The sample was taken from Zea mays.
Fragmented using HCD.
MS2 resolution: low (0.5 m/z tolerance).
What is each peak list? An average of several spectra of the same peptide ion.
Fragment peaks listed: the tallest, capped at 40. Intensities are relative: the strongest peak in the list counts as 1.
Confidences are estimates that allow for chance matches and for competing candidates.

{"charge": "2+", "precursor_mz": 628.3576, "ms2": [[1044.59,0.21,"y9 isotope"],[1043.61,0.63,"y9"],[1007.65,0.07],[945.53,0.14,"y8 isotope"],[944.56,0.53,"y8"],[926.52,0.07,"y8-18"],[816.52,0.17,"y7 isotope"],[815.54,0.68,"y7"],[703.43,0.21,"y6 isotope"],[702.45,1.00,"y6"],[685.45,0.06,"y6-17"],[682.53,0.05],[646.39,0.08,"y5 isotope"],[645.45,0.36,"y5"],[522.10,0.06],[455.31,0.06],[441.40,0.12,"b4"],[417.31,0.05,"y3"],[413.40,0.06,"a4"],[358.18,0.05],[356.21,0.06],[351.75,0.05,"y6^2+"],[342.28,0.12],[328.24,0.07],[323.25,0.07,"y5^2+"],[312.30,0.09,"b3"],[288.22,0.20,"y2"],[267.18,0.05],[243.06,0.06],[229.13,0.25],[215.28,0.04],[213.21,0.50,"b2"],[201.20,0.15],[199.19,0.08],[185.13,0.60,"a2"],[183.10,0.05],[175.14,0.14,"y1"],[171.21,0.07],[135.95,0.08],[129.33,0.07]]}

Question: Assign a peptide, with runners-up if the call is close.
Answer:
- LVVELGPMEIR (99%)

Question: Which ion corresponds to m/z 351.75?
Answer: The peak at m/z 351.75 is assigned to y6^2+, which represents the last 6 residues (GPMEIR), charge 2+.

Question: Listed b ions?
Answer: b2, b3 and b4.

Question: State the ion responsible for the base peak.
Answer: The ion y6 accounts for m/z 702.45: the last 6 residues (GPMEIR), charge 1+.